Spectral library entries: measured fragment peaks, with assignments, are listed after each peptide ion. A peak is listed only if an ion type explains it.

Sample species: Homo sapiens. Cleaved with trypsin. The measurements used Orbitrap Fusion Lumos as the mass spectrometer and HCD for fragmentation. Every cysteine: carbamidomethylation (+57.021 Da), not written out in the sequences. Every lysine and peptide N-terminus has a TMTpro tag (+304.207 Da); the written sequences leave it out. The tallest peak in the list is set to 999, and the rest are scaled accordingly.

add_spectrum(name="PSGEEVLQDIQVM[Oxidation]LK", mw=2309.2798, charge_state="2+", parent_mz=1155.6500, MZ=np.array([305.214, 451.320, 489.299, 564.405, 647.441, 675.364, 711.440, 746.509, 776.413, 804.406, 810.505, 874.568, 875.477, 903.476, 938.565, 987.651, 1016.559, 1051.648, 1052.657, 1102.683, 1103.682, 1123.648, 1144.617, 1147.144, 1230.739, 1259.643, 1294.739, 1343.825, 1372.728, 1482.776, 1500.787, 1501.787, 1599.854]), i=np.array([581, 999, 235, 437, 612, 380, 366, 249, 138, 605, 186, 216, 101, 742, 111, 299, 548, 159, 163, 146, 160, 364, 345, 163, 190, 771, 99, 195, 372, 121, 319, 405, 176]), ion=["whole tag", "y1", "b2", "y2", "y3-CH4SO", "b4", "y3", "y4-CH4SO", "a5", "b5", "y4", "y5-CH4SO", "a6", "b6", "y5", "y6-CH4SO", "b7", "y6", "y6 iso1", "y7-CH4SO", "y7-CH4SO iso1", "p-CH4SO++", "b8", "p-NH3++", "y8-CH4SO", "b9", "y8", "y9-CH4SO", "b10", "b11-H2O", "b11", "b11 iso1", "b12"])
Confidence in the match: 0.99

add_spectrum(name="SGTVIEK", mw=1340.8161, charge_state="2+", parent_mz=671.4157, MZ=np.array([305.215, 364.252, 392.247, 449.269, 451.321, 522.321, 532.307, 550.317, 562.353, 580.363, 621.390, 631.375, 649.386, 662.411, 693.448, 734.474, 744.458, 762.469, 792.516, 863.517, 891.512, 893.564, 950.586]), i=np.array([364, 85, 408, 147, 849, 108, 77, 609, 87, 854, 197, 139, 999, 367, 833, 76, 38, 900, 289, 71, 803, 135, 425]), ion=["whole tag", "a1", "b1", "b2", "y1", "a3", "b3-H2O", "b3", "y2-H2O", "y2", "a4", "b4-H2O", "b4", "p-H2O++", "y3", "a5", "b5-H2O", "b5", "y4", "a6", "b6", "y5", "y6"])
Confidence in the match: 0.99